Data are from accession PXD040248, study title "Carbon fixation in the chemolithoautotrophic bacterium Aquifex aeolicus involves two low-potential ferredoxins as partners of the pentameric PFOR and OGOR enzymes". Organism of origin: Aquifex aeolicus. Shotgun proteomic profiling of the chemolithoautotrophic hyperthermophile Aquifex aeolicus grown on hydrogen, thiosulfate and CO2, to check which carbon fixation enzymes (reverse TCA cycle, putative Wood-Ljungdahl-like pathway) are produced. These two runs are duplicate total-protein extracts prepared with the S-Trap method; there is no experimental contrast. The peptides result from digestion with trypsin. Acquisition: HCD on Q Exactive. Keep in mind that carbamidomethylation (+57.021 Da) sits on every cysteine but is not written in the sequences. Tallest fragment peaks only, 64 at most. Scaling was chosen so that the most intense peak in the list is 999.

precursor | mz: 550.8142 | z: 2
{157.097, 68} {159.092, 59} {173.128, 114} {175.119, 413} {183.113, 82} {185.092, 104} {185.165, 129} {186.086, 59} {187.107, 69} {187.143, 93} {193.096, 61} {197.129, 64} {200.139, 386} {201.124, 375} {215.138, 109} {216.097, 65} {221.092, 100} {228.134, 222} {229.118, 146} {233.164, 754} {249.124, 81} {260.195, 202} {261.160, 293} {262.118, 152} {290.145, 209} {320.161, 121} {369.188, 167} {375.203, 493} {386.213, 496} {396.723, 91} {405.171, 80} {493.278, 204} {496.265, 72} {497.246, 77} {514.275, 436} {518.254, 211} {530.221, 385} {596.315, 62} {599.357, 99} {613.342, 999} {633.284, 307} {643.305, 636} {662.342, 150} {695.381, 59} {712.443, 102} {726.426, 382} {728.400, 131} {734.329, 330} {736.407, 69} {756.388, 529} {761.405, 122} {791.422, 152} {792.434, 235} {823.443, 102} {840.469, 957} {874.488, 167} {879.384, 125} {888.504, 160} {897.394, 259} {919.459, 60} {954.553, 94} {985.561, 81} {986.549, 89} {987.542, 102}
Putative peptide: LFNIVQPNR [99%]
Intensity explained: 48% | Cleavages seen: 7 of 8 | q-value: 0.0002 | Source protein: Pantothenate synthetase (panC, O67891) | Location: 136-144 | Precursor neutral mass: 1099.614 Da
What each peak is: y1 at 175.12, int. NI-CO at 200.14, int. NI at 228.13, a2 at 233.16, y4-NH3++ at 249.12, b2 at 261.16, int. FN at 262.12, y3-NH3 at 369.19, b3 at 375.20, y3 at 386.21, y4-H2O at 496.27, y4-NH3 at 497.25, y4 at 514.28, y5-NH3 at 596.32, y5 at 613.34, y6 at 726.43, y7-NH3 at 823.44, y7 at 840.47, y8 at 987.54